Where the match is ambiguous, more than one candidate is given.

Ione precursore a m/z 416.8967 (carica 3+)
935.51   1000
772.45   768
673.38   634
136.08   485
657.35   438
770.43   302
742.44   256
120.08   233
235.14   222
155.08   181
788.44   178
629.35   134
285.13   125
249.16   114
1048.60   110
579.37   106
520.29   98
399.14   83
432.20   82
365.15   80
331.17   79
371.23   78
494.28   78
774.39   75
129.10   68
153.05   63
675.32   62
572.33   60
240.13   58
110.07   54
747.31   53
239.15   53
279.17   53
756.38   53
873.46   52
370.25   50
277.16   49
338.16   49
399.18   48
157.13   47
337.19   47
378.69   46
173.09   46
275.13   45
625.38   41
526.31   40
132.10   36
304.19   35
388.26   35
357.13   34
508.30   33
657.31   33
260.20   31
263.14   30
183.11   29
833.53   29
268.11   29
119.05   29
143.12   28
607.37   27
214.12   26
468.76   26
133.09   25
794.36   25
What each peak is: 935.51 y7, 772.45 y6, 673.38 y5, 136.08 imm Y, 120.08 imm F, 235.14 int YV-28, 249.16 int IY-28, 1048.60 y8, 520.29 int YVTR, 494.28 int VTRH, 572.33 y4, 110.07 imm H, 279.17 y2, 277.16 int IY, 337.19 y5^2, 173.09 a2, 508.30 int TRHL, 263.14 int YV
First choice: EAIYVTRHLF
Match confidence: 99%
Also possible: none
Formula: C59H89N15O15
Error: +1.6 ppm
Share of listed intensity explained: 54%
Bond coverage: 6 of 9
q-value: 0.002
Order not shown by the fragments: E1-A2, R7-H8, L9-F10

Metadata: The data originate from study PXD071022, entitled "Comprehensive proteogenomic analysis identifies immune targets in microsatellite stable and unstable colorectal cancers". The analysed material came from Homo sapiens. Frozen tumour tissue was homogenised and lysed in CHAPS. MHC I complexes were immunoprecipitated with W6/32, eluted with acid and peptides desalted on C18 stage tips. Runs used a nanoLC Aurora 25 cm C18 column with a 106 min gradient on an Orbitrap Ascend in DDA mode. Sample conditions: material: primary tumor tissue (colon); clinical group: colorectal adenocarcinoma; extract: HLA class I peptides (W6/32 immunoprecipitation). The peptides were analyzed without enzymatic digestion. For these measurements the instrument was Orbitrap Ascend.